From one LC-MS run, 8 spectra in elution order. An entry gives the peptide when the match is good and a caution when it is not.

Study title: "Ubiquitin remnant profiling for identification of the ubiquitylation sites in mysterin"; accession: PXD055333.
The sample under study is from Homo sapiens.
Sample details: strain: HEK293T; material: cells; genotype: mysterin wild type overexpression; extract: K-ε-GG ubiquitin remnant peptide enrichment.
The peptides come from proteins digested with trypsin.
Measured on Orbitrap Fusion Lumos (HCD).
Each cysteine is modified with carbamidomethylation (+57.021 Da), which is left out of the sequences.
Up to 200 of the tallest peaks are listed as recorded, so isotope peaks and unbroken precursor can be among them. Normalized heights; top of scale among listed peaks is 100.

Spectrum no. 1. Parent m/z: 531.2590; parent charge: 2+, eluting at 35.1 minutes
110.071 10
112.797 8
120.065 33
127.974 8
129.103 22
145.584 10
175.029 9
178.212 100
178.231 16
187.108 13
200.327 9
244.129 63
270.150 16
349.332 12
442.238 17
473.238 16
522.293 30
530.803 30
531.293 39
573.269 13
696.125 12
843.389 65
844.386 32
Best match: unassigned
Observed mass: 1060.503 Da

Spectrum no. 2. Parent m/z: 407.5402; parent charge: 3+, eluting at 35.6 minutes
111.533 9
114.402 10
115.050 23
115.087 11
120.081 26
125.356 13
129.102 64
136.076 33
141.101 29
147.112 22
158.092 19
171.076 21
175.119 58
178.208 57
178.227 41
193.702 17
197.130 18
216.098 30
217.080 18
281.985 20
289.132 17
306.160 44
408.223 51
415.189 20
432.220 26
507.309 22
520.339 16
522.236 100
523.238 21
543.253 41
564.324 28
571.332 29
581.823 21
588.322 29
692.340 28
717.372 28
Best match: TNAK[GG]AVSEMR 90%
Calculated mass: 1219.5979 Da; Mass error: +0.7 ppm; Intensity explained: 30%; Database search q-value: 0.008; Observed mass: 1219.599 Da
Annotation: y1-NH3+ (158.092), y1+ (175.119), b2+ (216.098), y2-NH3+ (289.132), y2+ (306.160), y4+ (522.236), y4+ M+1 (523.238), y6+ (692.340)

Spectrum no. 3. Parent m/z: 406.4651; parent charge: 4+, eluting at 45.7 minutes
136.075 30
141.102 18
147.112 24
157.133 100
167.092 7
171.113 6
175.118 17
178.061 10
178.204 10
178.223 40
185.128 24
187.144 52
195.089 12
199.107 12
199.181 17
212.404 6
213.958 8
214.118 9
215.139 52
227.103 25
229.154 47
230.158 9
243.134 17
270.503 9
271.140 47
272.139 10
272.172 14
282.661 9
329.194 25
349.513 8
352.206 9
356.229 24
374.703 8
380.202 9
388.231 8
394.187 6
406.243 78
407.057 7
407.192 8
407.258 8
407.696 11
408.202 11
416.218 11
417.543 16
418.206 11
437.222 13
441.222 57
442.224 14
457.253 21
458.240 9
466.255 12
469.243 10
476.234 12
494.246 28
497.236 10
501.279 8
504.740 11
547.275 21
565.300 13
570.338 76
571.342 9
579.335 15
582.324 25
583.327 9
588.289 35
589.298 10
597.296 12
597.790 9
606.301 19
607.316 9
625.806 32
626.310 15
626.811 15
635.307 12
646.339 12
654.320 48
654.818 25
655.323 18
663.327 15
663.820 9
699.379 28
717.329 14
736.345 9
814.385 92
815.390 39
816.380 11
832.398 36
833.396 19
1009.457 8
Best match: unknown
Observed mass: 1621.831 Da

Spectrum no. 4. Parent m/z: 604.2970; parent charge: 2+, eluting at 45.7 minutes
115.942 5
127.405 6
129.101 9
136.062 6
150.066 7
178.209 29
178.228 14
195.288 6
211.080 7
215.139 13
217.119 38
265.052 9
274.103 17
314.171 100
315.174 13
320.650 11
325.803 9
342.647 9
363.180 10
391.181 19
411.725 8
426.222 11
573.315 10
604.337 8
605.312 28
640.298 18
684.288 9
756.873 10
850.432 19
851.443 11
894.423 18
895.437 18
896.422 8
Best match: none found
Observed mass: 1206.579 Da

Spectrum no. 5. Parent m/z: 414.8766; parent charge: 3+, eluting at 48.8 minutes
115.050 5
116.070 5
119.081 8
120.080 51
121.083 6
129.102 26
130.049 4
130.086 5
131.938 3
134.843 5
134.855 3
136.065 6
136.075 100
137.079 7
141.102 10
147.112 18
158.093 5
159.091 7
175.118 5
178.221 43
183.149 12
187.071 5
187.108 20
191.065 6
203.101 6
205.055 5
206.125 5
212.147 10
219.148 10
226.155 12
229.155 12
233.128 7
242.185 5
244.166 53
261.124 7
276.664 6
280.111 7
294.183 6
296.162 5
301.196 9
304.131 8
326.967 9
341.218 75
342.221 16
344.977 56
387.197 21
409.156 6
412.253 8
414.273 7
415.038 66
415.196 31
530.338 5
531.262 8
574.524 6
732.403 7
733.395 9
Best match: EGYK[GG]FYPPK 40%; alternatively another sequence or form 60%
Observed mass: 1241.608 Da
Annotation: F immonium (120.080), F immonium M+1 (121.083), y1-H2O+ (129.102), y1-NH3+ (130.086), Y immonium (136.075), Y immonium M+1 (137.079), y1+ (147.112), b2+ (187.071), y2-H2O+ (226.155), int(YP-CO) (233.128), y2+ (244.166), int(YP) (261.124), y3+ (341.218), y3+ M+1 (342.221)

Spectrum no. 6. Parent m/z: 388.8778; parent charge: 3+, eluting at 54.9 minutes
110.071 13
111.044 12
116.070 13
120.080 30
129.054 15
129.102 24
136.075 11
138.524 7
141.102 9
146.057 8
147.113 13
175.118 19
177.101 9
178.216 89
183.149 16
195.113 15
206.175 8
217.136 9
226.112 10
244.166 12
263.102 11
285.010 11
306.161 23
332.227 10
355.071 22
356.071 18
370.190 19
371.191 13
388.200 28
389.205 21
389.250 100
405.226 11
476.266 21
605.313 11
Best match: K[GG]IGFEAVMR 90%
Calculated mass: 1163.6121 Da; Mass error: -0.5 ppm; Intensity explained: 17%; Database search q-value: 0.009; Observed mass: 1163.612 Da
Annotation: F immonium (120.080), y1+ (175.118), y2+ (306.161), y3+ (405.226), y4+ (476.266), y5+ (605.313)

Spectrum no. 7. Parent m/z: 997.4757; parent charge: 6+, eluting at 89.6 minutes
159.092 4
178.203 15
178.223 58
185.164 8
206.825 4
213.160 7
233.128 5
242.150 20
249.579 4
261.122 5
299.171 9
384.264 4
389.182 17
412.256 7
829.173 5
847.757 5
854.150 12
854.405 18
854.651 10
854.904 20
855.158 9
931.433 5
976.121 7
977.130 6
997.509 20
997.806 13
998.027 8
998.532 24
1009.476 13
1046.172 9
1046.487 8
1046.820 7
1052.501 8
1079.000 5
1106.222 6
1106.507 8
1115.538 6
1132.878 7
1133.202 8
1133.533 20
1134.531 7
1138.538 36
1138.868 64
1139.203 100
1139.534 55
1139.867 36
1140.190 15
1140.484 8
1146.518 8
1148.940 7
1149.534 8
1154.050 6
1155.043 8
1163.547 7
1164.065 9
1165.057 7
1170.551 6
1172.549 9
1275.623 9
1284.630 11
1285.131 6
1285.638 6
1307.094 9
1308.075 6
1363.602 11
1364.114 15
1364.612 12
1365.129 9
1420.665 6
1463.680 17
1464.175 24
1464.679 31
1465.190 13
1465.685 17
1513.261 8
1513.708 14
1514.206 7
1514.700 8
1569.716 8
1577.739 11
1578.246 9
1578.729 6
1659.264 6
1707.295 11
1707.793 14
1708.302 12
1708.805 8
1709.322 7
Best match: no peptide assigned
Observed mass: 5978.811 Da

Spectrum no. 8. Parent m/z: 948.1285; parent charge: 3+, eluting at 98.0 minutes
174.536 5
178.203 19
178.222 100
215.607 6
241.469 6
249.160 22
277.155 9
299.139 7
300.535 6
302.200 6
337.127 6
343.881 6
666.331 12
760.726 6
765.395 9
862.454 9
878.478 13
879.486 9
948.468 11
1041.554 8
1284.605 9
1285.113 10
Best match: none found
Observed mass: 2841.364 Da